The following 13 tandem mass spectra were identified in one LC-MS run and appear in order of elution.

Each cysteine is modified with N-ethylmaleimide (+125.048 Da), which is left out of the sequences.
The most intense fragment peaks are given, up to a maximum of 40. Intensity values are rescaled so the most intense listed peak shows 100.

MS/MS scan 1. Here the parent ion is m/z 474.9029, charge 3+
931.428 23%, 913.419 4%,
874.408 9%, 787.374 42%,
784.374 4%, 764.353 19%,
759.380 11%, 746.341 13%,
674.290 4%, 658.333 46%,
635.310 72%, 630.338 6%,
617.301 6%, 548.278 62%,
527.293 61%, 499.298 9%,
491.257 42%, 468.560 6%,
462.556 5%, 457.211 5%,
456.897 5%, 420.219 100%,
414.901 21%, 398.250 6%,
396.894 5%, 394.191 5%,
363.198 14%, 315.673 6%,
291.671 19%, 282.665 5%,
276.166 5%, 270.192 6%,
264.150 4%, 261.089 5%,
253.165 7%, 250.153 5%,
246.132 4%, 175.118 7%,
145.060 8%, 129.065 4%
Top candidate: IRQEMESGAGSTR at M+1
Reliability: 0.90
Not ruled out: none in contention
Labelled peaks:
ion	m/z
y1	175.118
y2	276.166
y3	363.198
y4	420.219
y5	491.257
y5++	246.132
y6	548.278
y7	635.310
y8	764.353
b2	270.192
b3	398.250
b4	527.293
b4++	264.150
b5	658.333
b6	787.374
b6++	394.191
b7	874.408
b8	931.428
y7-H2O	617.301
y8-H2O	746.341
b2-NH3	253.165
b8-H2O	913.419
b8-H2O++	457.211
a4	499.298
a5	630.338
a6	759.380
p-H2O+++	468.560
internal GA	129.065
internal SG	145.060
internal EM	261.089

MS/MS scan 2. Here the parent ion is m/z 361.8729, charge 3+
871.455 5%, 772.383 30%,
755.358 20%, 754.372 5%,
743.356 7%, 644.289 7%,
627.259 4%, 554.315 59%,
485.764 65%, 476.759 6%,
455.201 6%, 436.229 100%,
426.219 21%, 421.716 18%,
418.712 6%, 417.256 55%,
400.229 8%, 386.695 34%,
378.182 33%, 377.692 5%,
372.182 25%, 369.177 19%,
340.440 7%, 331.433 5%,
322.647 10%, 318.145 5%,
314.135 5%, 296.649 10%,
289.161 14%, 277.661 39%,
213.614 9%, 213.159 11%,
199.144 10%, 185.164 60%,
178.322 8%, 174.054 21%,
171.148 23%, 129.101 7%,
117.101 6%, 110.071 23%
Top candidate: LVVW[Dioxidation]HGGRK
Reliability: 0.90
Not ruled out: none in contention
Labelled peaks:
ion	m/z
y4	417.256
y5	554.315
y5++	277.661
y6	772.383
y6++	386.695
y7	871.455
y7++	436.229
y8++	485.764
b2	213.159
y1-H2O	129.101
y4-NH3	400.229
y6-NH3	755.358
y6-NH3++	378.182
a2	185.164
internal VV-CO	171.148
internal VV	199.144
internal VW[Dioxidation]	318.145
internal VW[Dioxidation]H	455.201
immonium H	110.071

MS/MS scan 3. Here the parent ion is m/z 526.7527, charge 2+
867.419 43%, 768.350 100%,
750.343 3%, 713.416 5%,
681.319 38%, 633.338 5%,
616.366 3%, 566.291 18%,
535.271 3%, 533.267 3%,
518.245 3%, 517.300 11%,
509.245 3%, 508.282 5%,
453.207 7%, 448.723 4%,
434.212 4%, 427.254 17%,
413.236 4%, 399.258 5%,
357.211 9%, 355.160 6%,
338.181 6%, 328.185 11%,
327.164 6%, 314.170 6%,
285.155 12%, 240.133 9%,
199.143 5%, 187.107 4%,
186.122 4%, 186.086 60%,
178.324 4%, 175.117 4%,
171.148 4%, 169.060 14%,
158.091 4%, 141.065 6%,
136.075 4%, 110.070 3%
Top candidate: ANVSDLDRY
Reliability: 0.99
Not ruled out: none in contention
Labelled peaks:
ion	m/z
y2	338.181
y3	453.207
y4	566.291
y5	681.319
y6	768.350
y7	867.419
y7++	434.212
b2	186.086
b3	285.155
y6-H2O	750.343
b2-NH3	169.060
b4-NH3	355.160
a2	158.091
internal VS	187.107
immonium Y	136.075

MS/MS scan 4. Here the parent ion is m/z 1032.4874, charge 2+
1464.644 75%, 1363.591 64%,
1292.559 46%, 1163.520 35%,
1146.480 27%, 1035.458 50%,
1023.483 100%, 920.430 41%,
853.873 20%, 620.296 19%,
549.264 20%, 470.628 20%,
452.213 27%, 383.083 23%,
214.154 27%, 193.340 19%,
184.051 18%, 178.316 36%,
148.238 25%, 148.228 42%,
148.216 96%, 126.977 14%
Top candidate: QLSASLTAEQN[Deamidated]GSGVEQESK
Reliability: 0.90
Not ruled out: none in contention
Labelled peaks:
ion	m/z
y9	920.430
y10	1035.458
y11	1163.520
y12	1292.559
y13	1363.591
y14	1464.644
y11-NH3	1146.480
a2	214.154
p-H2O++	1023.483

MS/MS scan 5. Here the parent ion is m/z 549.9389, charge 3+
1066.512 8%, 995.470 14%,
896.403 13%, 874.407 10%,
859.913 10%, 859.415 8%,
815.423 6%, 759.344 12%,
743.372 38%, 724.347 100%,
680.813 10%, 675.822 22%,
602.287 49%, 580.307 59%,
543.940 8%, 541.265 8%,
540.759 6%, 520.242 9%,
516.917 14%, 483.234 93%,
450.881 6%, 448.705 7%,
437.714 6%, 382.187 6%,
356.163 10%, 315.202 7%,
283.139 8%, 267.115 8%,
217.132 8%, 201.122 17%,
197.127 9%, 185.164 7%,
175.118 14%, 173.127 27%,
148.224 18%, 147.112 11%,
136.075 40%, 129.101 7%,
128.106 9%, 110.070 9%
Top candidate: VTPFHAVHECVQR
Reliability: 0.99
Not ruled out: none in contention
Labelled peaks:
ion	m/z
y1	175.118
y5	759.344
y6	896.403
y6++	448.705
y7	995.470
y8	1066.512
y9++	602.287
y10++	675.822
y10+++	450.881
y11++	724.347
y11+++	483.234
y12+++	516.917
b2	201.122
a2	173.127
p-H2O+++	543.940
internal PFH	382.187
immonium H	110.070

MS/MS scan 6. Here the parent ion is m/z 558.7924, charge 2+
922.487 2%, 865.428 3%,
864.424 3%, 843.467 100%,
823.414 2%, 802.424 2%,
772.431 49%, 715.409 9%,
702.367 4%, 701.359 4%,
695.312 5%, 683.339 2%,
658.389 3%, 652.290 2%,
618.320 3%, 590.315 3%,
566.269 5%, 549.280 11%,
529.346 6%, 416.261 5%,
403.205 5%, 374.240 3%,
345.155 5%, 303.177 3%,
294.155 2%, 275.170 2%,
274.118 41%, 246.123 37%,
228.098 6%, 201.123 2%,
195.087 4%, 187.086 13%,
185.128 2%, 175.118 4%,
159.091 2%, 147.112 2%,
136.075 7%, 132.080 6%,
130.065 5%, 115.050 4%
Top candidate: SWAGGEIIQR
Reliability: 0.99
Not ruled out: none in contention
Labelled peaks:
ion	m/z
y1	175.118
y2	303.177
y3	416.261
y4	529.346
y5	658.389
y6	715.409
y7	772.431
y8	843.467
b2	274.118
b3	345.155
a2	246.123
internal GG	115.050
immonium W	159.091

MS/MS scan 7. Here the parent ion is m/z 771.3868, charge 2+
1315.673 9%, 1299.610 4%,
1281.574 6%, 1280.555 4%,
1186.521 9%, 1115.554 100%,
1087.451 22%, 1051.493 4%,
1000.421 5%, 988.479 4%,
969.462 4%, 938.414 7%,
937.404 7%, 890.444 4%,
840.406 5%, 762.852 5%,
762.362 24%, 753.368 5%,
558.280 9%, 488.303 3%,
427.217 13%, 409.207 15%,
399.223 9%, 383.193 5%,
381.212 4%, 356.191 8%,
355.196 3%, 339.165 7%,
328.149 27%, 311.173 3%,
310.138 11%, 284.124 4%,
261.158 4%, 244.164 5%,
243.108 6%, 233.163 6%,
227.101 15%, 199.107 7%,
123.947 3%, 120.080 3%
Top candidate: PETVPQSAEDLVEK
Reliability: 0.90
Not ruled out: none in contention
Labelled peaks:
ion	m/z
y4	488.303
y8	890.444
y10	1115.554
y10++	558.280
y12	1315.673
b2	227.101
b3	328.149
b4	427.217
b3-H2O	310.138
b4-H2O	409.207
a2	199.107
a4	399.223

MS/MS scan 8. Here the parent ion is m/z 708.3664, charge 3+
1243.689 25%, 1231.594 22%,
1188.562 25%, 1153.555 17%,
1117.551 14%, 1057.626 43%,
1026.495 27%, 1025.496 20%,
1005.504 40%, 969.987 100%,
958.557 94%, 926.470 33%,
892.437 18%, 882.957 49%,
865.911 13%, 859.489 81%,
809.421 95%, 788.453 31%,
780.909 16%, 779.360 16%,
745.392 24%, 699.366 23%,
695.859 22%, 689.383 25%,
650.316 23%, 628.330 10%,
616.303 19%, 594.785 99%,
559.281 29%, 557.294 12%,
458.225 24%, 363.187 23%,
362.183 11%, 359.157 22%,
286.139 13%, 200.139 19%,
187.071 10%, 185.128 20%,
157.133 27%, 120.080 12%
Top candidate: LASSFGAVSSARPYPSLEQR
Reliability: 0.90
Not ruled out: none in contention
Labelled peaks:
ion	m/z
y12++	695.859
y13++	745.392
y14++	780.909
y15++	809.421
y16++	882.957
y17++	926.470
y18++	969.987
y19++	1005.504
b2	185.128
b7-H2O	616.303
b12-NH3++	559.281
a2	157.133
internal SLEQ	458.225
immonium F	120.080

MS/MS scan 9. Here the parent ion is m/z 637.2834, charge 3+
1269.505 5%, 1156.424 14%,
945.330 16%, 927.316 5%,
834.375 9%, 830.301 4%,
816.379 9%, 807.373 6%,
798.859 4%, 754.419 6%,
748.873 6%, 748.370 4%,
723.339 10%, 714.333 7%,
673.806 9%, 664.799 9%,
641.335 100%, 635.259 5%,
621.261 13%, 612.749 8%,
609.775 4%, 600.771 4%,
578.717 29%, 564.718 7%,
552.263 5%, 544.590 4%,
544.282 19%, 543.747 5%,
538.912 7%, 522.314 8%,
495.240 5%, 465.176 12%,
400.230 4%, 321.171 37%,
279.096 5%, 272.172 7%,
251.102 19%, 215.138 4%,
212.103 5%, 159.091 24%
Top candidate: DYWVQDNPNLPGSQPR, carrying an aluminium ion in place of three protons (+23.958 Da) at an undetermined site
Reliability: 0.90
Not ruled out: none in contention
Labelled peaks:
ion	m/z
y2	272.172
y3	400.230
y5	544.282
y6	641.335
y6++	321.171
y7	754.419
y11++	609.775
y12++	673.806
y13++	723.339
y14++	816.379
y14+++	544.590
b2	279.096
b3	465.176
b7	945.330
b9	1156.424
b10	1269.505
y11-H2O++	600.771
y12-H2O++	664.799
y13-H2O++	714.333
y14-H2O++	807.373
b7-H2O	927.316
a2	251.102
internal NP	212.103
immonium W	159.091

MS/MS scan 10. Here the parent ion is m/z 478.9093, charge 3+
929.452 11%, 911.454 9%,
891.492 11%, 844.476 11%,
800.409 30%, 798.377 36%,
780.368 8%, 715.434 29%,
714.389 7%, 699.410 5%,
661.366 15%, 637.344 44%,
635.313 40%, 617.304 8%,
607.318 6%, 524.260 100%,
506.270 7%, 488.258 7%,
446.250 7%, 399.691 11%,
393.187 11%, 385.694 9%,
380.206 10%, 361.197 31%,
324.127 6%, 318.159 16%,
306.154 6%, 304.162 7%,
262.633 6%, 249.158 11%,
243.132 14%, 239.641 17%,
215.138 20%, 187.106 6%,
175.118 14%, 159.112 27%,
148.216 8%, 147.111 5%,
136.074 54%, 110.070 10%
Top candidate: PAHSLEYLYWR
Reliability: 0.99
Not ruled out: none in contention
Labelled peaks:
ion	m/z
y1	175.118
y2	361.197
y3	524.260
y3++	262.633
y4	637.344
y5	800.409
y6	929.452
b3	306.154
b4	393.187
b5	506.270
b6	635.313
b6++	318.159
b7	798.377
b7++	399.691
b8	911.454
b5-H2O	488.258
b6-H2O	617.304
b7-H2O	780.368
a6	607.318
internal LE-CO	215.138
internal LE	243.132
immonium H	110.070
immonium Y	136.074

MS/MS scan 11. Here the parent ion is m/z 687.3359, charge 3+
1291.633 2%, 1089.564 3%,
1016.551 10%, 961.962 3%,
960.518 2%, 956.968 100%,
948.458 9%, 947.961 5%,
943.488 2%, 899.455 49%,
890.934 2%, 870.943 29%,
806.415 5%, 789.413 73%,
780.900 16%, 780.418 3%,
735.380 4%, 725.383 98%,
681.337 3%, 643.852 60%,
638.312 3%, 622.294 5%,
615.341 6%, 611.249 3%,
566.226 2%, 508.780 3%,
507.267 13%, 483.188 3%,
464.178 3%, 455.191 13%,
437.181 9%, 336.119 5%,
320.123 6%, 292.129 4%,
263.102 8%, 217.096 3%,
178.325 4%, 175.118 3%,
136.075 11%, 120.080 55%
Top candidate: FN[Deamidated]GYQYGGRPLALDFNAR
Reliability: 0.99
Not ruled out: none in contention
Labelled peaks:
ion	m/z
y1	175.118
y4	507.267
y5	622.294
y6	735.380
y7	806.415
y9	1016.551
y9++	508.780
y11++	615.341
y12++	643.852
y13++	725.383
y14++	789.413
y15++	870.943
y16++	899.455
y17++	956.968
y17+++	638.312
b2	263.102
b3	320.123
b4	483.188
b5	611.249
y14-NH3++	780.900
y16-NH3++	890.934
y17-H2O++	947.961
y17-NH3++	948.458
a3	292.129
a4	455.191
p-H2O+++	681.337
internal N[Deamidated]GY	336.119
internal N[Deamidated]GYQ	464.178
immonium F	120.080
immonium Y	136.075

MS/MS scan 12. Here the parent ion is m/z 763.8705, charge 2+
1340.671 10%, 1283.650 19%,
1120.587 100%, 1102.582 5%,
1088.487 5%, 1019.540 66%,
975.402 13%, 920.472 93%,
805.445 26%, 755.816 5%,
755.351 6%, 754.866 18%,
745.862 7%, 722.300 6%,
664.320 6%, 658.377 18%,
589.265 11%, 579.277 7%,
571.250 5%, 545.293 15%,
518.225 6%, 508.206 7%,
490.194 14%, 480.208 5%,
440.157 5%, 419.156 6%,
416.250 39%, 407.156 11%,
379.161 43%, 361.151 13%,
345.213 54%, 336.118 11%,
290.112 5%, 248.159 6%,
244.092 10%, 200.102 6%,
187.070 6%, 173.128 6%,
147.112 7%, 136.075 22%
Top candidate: AN[Deamidated]GYTVDFLEAPTK
Reliability: 0.98
Not ruled out: none in contention
Labelled peaks:
ion	m/z
y1	147.112
y2	248.159
y3	345.213
y4	416.250
y5	545.293
y6	658.377
y7	805.445
y8	920.472
y9	1019.540
y10	1120.587
y11	1283.650
y12	1340.671
b2	187.070
b3	244.092
b4	407.156
b5	508.206
b7	722.300
y10-H2O	1102.582
b5-H2O	490.194
b6-H2O	589.265
a4	379.161
a5	480.208
p-H2O++	754.866
p-NH3++	755.351
internal N[Deamidated]GY	336.118
immonium Y	136.075

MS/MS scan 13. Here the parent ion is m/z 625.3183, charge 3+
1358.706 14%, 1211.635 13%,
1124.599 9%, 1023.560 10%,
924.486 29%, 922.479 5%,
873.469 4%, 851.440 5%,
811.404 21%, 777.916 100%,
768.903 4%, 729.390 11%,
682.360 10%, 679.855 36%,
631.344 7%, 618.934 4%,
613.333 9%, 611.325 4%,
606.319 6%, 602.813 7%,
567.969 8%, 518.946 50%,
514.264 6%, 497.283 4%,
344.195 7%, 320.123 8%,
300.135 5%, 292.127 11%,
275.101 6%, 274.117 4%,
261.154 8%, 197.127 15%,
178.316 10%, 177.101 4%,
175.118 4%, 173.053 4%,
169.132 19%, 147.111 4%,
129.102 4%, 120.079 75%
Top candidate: N[Deamidated]GFPVFSTVIEANHVNK
Reliability: 0.90
Not ruled out: none in contention
Labelled peaks:
ion	m/z
y1	147.111
y2	261.154
y4	497.283
y5	611.325
y6	682.360
y7	811.404
y8	924.486
y9	1023.560
y10	1124.599
y11	1211.635
y11++	606.319
y12	1358.706
y12++	679.855
y13++	729.390
y14++	777.916
y14+++	518.946
y15++	851.440
y15+++	567.969
b2	173.053
b3	320.123
y1-H2O	129.102
y14-H2O++	768.903
a3	292.127
internal PV-CO	169.132
internal PV	197.127
internal FPV	344.195
internal PVFSTV	631.344
immonium F	120.079

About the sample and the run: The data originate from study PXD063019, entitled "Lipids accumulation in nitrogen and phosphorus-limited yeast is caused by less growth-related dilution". Organisms in this study: Yarrowia lipolytica and Rhodotorula toruloides. Conditions of this sample: strain: IFO0880; material: cells; method: label-free data-dependent acquisition, Orbitrap Fusion Lumos. Digest: trypsin. The data were collected using HCD fragmentation.